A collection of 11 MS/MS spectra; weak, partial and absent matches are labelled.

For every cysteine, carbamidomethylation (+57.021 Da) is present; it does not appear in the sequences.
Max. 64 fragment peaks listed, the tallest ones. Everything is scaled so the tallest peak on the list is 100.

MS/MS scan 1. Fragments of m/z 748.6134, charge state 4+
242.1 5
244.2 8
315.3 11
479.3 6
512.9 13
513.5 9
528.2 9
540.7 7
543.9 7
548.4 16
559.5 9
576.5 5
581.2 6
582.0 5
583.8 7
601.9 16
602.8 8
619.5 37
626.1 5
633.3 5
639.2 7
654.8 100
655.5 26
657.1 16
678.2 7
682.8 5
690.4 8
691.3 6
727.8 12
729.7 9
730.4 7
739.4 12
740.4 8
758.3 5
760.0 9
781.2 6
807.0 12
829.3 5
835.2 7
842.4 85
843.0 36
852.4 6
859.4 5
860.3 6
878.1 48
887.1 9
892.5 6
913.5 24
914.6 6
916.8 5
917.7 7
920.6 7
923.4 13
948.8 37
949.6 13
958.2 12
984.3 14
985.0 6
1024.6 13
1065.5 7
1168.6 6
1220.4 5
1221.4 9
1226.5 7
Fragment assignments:
y15^2+ 654.8
b15^2+ 842.4
b16^2+ 878.1
y14^2+ 619.5
b18^2+ 948.8
b17^2+ 913.5
y12^2+ 548.4
b20-H3PO4^2+ or b19^2+ 984.3
y11^2+ 512.9
y11 1024.6
b14^2+ 807.0
y3 315.3
y6 528.2
y2 244.2
y16^2+ 690.4
b11 1226.5
y13^2+ 583.8
b8 859.4
b6 633.3
Candidates, best first:
  IALGYDILS[+79.9663]EAEEQAAAAAPQAAEAAAAPK (prob. 0.65)
  IALGY[+79.9663]DILSEAEEQAAAAAPQAAEAAAAPK (prob. 0.25)
Too few site-determining ions to place the modification firmly.

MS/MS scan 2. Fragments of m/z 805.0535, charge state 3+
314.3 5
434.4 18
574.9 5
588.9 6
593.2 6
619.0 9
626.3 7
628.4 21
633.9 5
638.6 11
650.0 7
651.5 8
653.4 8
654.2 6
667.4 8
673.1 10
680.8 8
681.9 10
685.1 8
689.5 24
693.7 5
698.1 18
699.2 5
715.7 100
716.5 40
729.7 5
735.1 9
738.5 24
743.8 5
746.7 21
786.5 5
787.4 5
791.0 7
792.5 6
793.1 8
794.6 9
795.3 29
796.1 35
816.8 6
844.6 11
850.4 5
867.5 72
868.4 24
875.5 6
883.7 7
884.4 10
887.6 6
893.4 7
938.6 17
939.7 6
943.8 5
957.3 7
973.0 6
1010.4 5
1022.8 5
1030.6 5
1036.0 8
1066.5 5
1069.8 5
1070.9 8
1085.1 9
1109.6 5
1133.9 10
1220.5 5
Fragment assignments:
y9 867.5
y18-H3PO4^2+ 796.1
b17^2+ 738.5
y9 isotope 868.4
b17-H3PO4^2+ 689.5
y6 628.4
y9^2+ 434.4
y10 938.6
b21-H3PO4^2+ or y18^2+ 844.6
b26^2+ 1133.9
b21-H2O^2+ 884.4
y15-H3PO4^2+ 667.4
y23^2+ 1070.9
b25-H3PO4^2+ 1036.0
y10 isotope 939.7
b14-H3PO4^2+ 574.9
y12 1066.5
Candidates, best first:
  GGSAGRPAAEGAS[+79.9663]PTGAAPAAPEGVVK (prob. 0.75)
  GGSAGRPAAEGASPT[+79.9663]GAAPAAPEGVVK (prob. 0.25)
Too few site-determining ions to place the modification firmly.

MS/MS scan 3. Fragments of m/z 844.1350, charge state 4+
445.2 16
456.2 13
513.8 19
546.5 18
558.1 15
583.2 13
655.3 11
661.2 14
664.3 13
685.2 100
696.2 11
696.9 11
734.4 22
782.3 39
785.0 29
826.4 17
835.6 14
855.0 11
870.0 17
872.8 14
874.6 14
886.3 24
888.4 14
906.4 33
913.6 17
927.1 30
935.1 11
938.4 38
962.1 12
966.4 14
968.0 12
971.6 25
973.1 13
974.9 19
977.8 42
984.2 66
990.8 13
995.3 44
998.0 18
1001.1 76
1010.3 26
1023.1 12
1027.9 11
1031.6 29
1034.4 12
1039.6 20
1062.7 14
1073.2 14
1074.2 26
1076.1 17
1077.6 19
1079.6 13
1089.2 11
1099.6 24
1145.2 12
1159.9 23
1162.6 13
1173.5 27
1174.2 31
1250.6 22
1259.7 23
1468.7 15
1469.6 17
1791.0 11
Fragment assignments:
b11 984.2
b18^2+ 782.3
y20^2+ 906.4
b28^2+ 1173.5
b24^2+ 1010.3
y8 or b11-H3PO4 886.3
y11 1099.6
b29-H3PO4^2+ 1159.9
b31-H3PO4^2+ 1259.7
b23^2+ 974.9
y4 445.2
y5 558.1
b21-H3PO4^2+ 855.0
y23^2+ 1027.9
Candidates, best first:
  GGAAS[+79.9663]PGGT[+79.9663]PAPPAAADGGGEAAAAALAAAQAELAQAR (prob. 0.60)

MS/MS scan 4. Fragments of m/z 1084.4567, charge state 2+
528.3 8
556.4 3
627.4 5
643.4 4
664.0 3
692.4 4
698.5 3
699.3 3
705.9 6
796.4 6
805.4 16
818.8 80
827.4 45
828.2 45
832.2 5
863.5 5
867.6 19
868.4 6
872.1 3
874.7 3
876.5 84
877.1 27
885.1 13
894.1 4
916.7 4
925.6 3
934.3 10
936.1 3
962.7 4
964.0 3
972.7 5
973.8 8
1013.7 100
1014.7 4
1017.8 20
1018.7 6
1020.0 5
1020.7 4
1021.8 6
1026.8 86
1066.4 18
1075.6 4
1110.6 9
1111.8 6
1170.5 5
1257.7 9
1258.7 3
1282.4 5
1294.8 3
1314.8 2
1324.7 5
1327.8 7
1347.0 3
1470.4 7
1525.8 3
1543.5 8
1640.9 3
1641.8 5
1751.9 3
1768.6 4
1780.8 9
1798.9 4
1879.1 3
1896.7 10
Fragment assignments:
y14^2+ 876.5
y14-H3PO4^2+ 827.4
y14-H2O^2+ 867.6
y15-H3PO4^2+ or b15^2+ 885.1
y15^2+ 934.3
b16 1896.7
y9 1110.6
y10 1257.7
y8 973.8
y4 528.3
b12 1470.4
y9 isotope 1111.8
y5 627.4
y17^2+ 1020.0
b16-H3PO4 1798.9
b15 1768.6
b6 643.4
p-H2O^2+ 1075.6
y6 698.5
y11-H3PO4^2+ 664.0
y10 isotope 1258.7
y12 1525.8
Candidates, best first:
  [+42.0106]-SGDDPETS[+79.9663]FHFQAVQQPR (prob. 0.85)
  [+42.0106]-SGDDPET[+79.9663]SFHFQAVQQPR (prob. 0.10)
Too few site-determining ions to place the modification firmly.

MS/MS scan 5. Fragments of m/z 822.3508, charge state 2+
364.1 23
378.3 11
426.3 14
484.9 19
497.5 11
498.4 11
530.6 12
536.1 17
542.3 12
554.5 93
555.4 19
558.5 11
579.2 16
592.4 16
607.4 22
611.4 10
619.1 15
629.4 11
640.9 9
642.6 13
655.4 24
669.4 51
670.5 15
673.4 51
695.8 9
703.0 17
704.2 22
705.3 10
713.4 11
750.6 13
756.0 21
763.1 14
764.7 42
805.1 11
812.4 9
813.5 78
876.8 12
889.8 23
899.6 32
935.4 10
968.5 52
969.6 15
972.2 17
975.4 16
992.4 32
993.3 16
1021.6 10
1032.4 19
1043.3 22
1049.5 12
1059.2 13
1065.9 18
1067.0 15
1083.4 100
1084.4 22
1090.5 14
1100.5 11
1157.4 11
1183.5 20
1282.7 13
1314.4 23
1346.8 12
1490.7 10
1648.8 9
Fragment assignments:
y10-H3PO4 1083.4
y5 554.5
p-H2O^2+ 813.5
y9-H3PO4 968.5
y6 669.4
y12-H3PO4^2+ 673.4
b9-H3PO4 992.4
y8 899.6
b3 364.1
y10-H3PO4 isotope 1084.4
y5 isotope 555.4
y9-H3PO4^2+ 484.9
b8 975.4
b9-H3PO4 isotope 993.3
y6 isotope 670.5
y9-H3PO4 isotope 969.6
b9 1090.5
y10-H3PO4^2+ 542.3
b10-H3PO4 or y9-NH3 1049.5
y4 497.5
y11^2+ 640.9
Candidates, best first:
  SLYVDS[+79.9663]DDDGPPRK (prob. 0.95)

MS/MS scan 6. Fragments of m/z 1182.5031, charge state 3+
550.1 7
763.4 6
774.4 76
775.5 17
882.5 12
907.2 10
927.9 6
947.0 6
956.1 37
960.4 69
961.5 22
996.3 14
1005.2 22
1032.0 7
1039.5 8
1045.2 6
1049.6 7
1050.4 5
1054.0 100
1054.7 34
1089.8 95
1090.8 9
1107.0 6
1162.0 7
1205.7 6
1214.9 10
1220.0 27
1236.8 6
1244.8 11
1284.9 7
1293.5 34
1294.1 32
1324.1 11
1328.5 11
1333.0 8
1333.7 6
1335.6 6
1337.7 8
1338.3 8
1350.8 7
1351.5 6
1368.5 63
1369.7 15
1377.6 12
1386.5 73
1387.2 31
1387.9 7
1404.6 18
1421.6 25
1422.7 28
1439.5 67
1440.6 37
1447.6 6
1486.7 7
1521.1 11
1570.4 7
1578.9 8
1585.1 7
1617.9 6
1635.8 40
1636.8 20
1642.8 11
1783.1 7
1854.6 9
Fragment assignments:
y17^2+ 1054.0
y18^2+ 1089.8
y6 774.4
b25^2+ 1386.5
y7 960.4
b14 1439.5
b13 1368.5
b16 1635.8
y15^2+ 956.1
b14 isotope 1440.6
b20^2+ 1054.7
b24^2+ 1293.5
b23-H2O^2+ 1220.0
b14-H2O or y11-NH3 1421.6
y7 isotope 961.5
b16 isotope 1636.8
y6 isotope 775.5
b13 isotope 1369.7
y14^2+ 882.5
b25-H2O^2+ 1377.6
b29^2+ 1642.8
b24-H3PO4^2+ 1244.8
y15-H3PO4^2+ 907.2
y20^2+ 1214.9
b28^2+ 1578.9
b25-H3PO4^2+ 1337.7
y19-H2O^2+ 1162.0
y25-H2O^2+ 1486.7
y15-H2O^2+ 947.0
b13-NH3 1351.5
b18^2+ 927.9
y12^2+ 763.4
Candidates, best first:
  LGGSQLM[+15.9949]EDGNSYAPVFAS[+79.9663]SDSFEWPTWQSR (prob. 0.60)
  LGGSQLM[+15.9949]EDGNSYAPVFASS[+79.9663]DSFEWPTWQSR (prob. 0.25)
  LGGSQLM[+15.9949]EDGNSYAPVFASSDS[+79.9663]FEWPTWQSR (prob. 0.05)
Too few site-determining ions to place the modification firmly.

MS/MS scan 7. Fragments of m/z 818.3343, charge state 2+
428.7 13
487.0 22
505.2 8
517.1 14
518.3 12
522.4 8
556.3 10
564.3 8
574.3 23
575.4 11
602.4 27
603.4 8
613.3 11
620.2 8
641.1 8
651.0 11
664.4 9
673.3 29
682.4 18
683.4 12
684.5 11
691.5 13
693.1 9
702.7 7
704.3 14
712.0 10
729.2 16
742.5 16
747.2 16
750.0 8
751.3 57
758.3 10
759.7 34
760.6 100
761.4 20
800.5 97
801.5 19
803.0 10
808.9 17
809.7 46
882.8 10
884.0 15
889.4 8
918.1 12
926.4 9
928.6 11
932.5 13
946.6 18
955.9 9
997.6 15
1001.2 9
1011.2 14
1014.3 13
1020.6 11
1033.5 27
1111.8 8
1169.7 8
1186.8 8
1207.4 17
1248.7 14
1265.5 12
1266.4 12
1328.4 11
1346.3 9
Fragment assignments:
y8 760.6
y9-NH3 800.5
p-H2O^2+ 809.7
y7 673.3
y11 1033.5
y6 574.3
y9-NH3 isotope 801.5
y5 or y11^2+ 517.1
y14^2+ 691.5
y6 isotope 575.4
y6-H2O 556.3
b5-H3PO4 505.2
b6-H3PO4 620.2
Candidates, best first:
  S[+79.9663]SSNFDTGSVGSGTPR (prob. 0.45)
  SS[+79.9663]SNFDTGSVGSGTPR (prob. 0.30)
  SSS[+79.9663]NFDTGSVGSGTPR (prob. 0.20)
Too few site-determining ions to place the modification firmly.

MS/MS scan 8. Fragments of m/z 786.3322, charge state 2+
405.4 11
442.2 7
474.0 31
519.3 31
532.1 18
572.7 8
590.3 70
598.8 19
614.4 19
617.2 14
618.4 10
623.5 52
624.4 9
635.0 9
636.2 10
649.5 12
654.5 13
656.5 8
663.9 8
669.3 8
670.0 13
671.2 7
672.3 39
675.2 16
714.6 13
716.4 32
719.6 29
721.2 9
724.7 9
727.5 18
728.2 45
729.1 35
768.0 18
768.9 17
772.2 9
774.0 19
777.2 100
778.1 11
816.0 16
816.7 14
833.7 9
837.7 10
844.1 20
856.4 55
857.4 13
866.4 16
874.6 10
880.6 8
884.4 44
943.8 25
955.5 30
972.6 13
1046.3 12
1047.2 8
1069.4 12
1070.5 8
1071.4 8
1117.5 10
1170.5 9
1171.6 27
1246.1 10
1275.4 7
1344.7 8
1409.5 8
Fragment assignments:
p-H2O^2+ 777.2
y5 590.3
y7 856.4
y12-H3PO4^2+ 623.5
b9-H3PO4 884.4
y12^2+ 672.3
b7 716.4
y4 519.3
y8 or b10-H3PO4 955.5
y10 1171.6
b6 617.2
y9-H3PO4 972.6
y3 405.4
b12-H3PO4 1170.5
y9 1070.5
Candidates, best first:
  DIGDTDVS[+79.9663]VANTER (prob. 0.99)

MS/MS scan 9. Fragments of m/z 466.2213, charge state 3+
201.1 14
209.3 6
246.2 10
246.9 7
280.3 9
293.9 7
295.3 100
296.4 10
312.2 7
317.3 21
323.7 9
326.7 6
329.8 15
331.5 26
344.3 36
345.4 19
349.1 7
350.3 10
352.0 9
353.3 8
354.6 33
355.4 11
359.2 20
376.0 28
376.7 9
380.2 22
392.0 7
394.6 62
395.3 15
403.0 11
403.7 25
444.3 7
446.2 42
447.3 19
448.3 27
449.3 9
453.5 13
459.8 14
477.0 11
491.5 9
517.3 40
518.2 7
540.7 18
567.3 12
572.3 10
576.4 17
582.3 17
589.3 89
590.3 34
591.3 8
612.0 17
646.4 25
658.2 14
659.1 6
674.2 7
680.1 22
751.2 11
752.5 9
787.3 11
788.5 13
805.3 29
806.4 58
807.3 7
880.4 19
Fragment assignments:
y4 446.2
y5 517.3
y6 646.4
y3 317.3
y7^2+ 359.2
b8 880.4
b6-H3PO4 582.3
b11^2+ 576.4
b12^2+ 612.0
b2 201.1
b5 567.3
y2 246.2
y6^2+ 323.7
y5 isotope 518.2
b8-H3PO4^2+ 392.0
Candidates, best first:
  TVS[+79.9663]QALAEAEAAR (prob. 0.85)
  T[+79.9663]VSQALAEAEAAR (prob. 0.15)
Too few site-determining ions to place the modification firmly.

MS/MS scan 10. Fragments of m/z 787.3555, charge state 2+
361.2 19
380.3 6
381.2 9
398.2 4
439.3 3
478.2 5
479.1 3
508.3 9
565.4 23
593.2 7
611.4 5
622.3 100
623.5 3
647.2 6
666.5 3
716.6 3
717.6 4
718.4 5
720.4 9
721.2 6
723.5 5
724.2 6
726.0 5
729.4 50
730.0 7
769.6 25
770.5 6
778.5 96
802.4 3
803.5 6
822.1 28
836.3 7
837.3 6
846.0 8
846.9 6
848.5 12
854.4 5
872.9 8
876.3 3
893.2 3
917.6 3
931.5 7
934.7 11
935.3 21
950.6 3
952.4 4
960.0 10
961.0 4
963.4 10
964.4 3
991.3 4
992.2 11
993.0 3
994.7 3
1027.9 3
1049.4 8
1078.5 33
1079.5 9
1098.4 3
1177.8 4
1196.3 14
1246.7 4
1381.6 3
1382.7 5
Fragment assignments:
y5 622.3
p-H2O^2+ 778.5
y9 1078.5
y4 565.4
y2 361.2
y7 848.5
y8 963.4
y9 isotope 1079.5
y3 508.3
b10-NH3 1049.4
b5-H2O 593.2
b8-H3PO4 854.4
b4-H2O 478.2
y12^2+ 723.5
y6-NH3 718.4
b4-H3PO4 398.2
b8 952.4
y11-H3PO4 1246.7
y5 isotope 623.5
y8 isotope 964.4
b12-H2O 1381.6
Candidates, best first:
  QTS[+79.9663]VDDLLGGFWR (prob. 0.70)
  QT[+79.9663]SVDDLLGGFWR (prob. 0.25)
Too few site-determining ions to place the modification firmly.

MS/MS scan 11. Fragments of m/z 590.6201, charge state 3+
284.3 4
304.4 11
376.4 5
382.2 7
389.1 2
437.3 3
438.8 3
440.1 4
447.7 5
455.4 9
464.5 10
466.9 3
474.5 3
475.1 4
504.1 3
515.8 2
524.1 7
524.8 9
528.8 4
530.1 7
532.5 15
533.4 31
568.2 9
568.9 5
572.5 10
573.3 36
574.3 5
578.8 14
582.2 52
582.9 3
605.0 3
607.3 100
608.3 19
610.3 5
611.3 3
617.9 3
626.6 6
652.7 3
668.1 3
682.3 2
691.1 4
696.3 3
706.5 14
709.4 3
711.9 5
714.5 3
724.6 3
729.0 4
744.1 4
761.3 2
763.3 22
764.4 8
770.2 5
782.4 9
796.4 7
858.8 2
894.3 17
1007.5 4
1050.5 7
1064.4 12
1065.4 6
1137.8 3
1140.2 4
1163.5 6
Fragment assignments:
y5 607.3
b12^2+ 582.2
b12-H2O^2+ 573.3
y7 763.3
y5 isotope 608.3
b9 894.3
y6 706.5
b11 1064.4
y5^2+ 304.4
b10-H3PO4^2+ 455.4
y7 isotope 764.4
b9-H3PO4 796.4
b11 isotope 1065.4
b12 1163.5
b9^2+ 447.7
b10 1007.5
y12^2+ 617.9
Candidates, best first:
  TS[+79.9663]LPGSTGLLGVPDYGR (prob. 0.45)
  T[+79.9663]SLPGSTGLLGVPDYGR (prob. 0.45)
  TSLPGS[+79.9663]TGLLGVPDYGR (prob. 0.05)
Too few site-determining ions to place the modification firmly.

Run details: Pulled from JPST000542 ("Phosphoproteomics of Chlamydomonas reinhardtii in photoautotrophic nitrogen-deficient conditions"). The study asks which phosphorylation events depend on the kinase TAR1 in Chlamydomonas reinhardtii under photoautotrophic nitrogen-deficient conditions with air containing 5% CO2. Wild type, the tar1-1 mutant and a third line (C1, probably a complemented line) were sampled at 0, 0.5 and 6 h, with four replicates each, for phosphoproteomics. The protease used was trypsin. Source instrument: LTQ Orbitrap. Fragment tolerance: 0.5 m/z.